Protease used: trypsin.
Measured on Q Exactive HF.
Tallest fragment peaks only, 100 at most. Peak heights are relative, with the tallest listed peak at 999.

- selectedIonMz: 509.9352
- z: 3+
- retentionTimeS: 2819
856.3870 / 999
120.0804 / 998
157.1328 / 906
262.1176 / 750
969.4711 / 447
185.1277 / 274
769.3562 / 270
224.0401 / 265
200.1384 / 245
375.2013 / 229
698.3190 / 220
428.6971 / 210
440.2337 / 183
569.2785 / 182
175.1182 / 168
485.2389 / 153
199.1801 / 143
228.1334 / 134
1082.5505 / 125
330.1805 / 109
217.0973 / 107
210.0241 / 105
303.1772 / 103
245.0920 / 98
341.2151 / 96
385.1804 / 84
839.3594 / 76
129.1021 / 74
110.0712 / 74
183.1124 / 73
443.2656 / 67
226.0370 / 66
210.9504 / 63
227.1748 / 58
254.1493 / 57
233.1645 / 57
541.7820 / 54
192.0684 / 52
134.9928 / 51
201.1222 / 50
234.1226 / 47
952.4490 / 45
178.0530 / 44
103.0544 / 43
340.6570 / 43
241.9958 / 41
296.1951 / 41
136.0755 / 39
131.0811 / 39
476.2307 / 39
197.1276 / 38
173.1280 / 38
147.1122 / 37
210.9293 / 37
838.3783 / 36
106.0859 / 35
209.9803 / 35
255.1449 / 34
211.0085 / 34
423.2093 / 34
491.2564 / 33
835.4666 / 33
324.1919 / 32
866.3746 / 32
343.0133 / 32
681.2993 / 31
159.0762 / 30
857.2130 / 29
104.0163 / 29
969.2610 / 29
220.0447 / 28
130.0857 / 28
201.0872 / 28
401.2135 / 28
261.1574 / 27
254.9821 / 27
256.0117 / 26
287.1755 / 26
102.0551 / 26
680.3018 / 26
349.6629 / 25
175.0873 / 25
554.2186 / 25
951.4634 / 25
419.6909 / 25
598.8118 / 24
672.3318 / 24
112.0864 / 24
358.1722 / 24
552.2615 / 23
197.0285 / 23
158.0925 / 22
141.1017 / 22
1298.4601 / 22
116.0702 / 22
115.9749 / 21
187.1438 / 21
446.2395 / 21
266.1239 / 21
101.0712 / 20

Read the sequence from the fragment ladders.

The 3+ precursor ion, m/z 509.9352, has neutral mass 1526.784 Da.

The y ions, taken from the C-terminus, build up from water plus a proton (19.018):
y1 175.1182: +156.1004 = R
y2 303.1772: +128.0590 = Q
y3 440.2337: +137.0565 = H
y4 569.2785: +129.0448 = E
y5 698.3190: +129.0405 = E
y6 769.3562: +71.0372 = A
y7 856.3870: +87.0308 = S
y8 969.4711: +113.0841 = L/I
y9 1082.5505: +113.0794 = L/I
Intact peptide (MH+) less the final y ion: 445.24 = a stretch that the mass alone does not identify

Beginning at a proton (1.007), read the b ions from the N-terminus:
b2 185.1277: +184.1204 = a gap that fits A + L/I (order open)
b4 446.2395: +261.1118 = a gap that fits F + N (order open)

Sequence with mass gaps: (184.1204 Da)(261.1118 Da)LLSAEEHQR. Read L as L or I.

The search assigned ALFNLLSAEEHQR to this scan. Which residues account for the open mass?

184.1204 = AL (calculated 184.121)
261.1118 = FN (calculated 261.111)
The whole peptide comes to 1526.784 Da, against 1526.784 measured.

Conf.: 99%
Fragment annotation: 101.0712 (imm(Q)), 102.0551 (imm(E)), 110.0712 (imm(H)), 112.0864 (imm(R-17)), 120.0804 (imm(F)), 131.0811 (internal SA-28), 157.1328 (a2), 158.0925 (y1-17), 159.0762 (internal SA), 173.1280 (internal LS-28), 175.1182 (y1), 183.1124 (internal LS-18), 185.1277 (b2), 199.1801 (internal LL-28), 200.1384 (internal NL-28), 201.0872 (internal AE), 201.1222 (internal LS), 227.1748 (internal LL), 228.1334 (internal NL), 233.1645 (internal LF-28), 234.1226 (internal FN-28), 261.1574 (internal LF), 262.1176 (internal FN), 266.1239 (internal HQ), 303.1772 (y2), 340.6570 (y5-18^2), 341.2151 (internal NLL), 349.6629 (y5^2), 375.2013 (internal LFN), 385.1804 (y6^2), 419.6909 (y7-18^2), 423.2093 (y3-17), 428.6971 (y7^2), 440.2337 (y3), 446.2395 (b4), 476.2307 (y8-18^2), 485.2389 (y8^2), 541.7820 (y9^2), 569.2785 (y4), 672.3318 (y11^2), 680.3018 (y5-18), 681.2993 (y5-17), 698.3190 (y5), 769.3562 (y6), 838.3783 (y7-18), 839.3594 (y7-17), 856.3870 (y7), 951.4634 (y8-18), 952.4490 (y8-17), 969.4711 (y8), 1082.5505 (y9)